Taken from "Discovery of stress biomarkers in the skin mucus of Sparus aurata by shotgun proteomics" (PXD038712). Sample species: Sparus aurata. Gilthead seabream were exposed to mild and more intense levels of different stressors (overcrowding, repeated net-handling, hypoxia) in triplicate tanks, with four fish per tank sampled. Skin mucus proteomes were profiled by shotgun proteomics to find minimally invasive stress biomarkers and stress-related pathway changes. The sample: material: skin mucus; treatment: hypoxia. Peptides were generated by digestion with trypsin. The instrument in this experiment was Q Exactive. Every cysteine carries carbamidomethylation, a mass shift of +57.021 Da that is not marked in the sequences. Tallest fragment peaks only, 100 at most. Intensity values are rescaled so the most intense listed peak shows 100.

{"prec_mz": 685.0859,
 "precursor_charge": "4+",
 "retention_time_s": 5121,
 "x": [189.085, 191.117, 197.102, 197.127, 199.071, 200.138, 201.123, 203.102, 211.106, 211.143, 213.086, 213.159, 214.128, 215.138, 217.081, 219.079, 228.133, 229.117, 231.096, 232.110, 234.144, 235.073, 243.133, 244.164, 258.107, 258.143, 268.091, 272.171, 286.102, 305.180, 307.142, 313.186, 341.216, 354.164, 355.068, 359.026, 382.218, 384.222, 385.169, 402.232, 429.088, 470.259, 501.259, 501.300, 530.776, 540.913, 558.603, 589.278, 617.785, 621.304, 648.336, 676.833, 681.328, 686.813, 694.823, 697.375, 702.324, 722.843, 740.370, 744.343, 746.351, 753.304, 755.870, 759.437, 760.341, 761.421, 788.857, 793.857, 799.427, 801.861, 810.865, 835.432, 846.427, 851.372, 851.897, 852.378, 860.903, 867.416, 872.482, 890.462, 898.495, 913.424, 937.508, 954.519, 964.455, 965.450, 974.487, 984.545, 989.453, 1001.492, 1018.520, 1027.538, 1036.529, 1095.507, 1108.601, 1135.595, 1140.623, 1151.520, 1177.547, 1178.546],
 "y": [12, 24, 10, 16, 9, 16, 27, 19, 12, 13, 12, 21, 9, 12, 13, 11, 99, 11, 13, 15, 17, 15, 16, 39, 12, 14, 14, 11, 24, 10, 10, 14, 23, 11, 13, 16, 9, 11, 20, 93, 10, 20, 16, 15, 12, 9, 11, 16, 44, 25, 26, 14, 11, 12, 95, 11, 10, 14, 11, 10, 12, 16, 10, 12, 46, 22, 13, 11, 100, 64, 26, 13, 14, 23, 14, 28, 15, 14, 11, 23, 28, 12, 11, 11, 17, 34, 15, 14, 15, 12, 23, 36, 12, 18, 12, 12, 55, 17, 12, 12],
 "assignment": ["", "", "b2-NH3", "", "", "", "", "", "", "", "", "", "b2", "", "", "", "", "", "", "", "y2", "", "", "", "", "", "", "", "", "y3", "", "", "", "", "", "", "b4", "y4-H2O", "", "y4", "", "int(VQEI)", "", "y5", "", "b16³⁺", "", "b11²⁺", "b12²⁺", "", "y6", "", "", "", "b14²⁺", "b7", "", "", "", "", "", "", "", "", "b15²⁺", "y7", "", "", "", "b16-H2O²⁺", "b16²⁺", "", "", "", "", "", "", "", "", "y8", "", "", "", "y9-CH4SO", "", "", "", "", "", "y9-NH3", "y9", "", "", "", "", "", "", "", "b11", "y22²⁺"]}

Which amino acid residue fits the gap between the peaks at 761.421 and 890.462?
Taking the difference yields 129.041, in agreement with glutamate (E), residue mass 129.043.

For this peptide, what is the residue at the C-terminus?
K = lysine.

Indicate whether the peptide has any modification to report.
Yes: oxidation on M21.

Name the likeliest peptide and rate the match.
- GRPAPAFHNNDGPGMTVQEIM[Oxidation]VPASK: 99%

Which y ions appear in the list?
y2, y3, y4, y5, y6, y7, y8, y9 and y22.

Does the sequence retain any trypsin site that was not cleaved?
None present.

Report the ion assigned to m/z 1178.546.
m/z 1178.546 is labelled y22²⁺, which refers to the last 22 residues (PAFHNNDGPGMTVQEIMVPASK), charge 2+.

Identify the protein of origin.
Far upstream element (FUSE) binding protein 1 (FUBP1, A0A671VBB2), residues 186 to 211.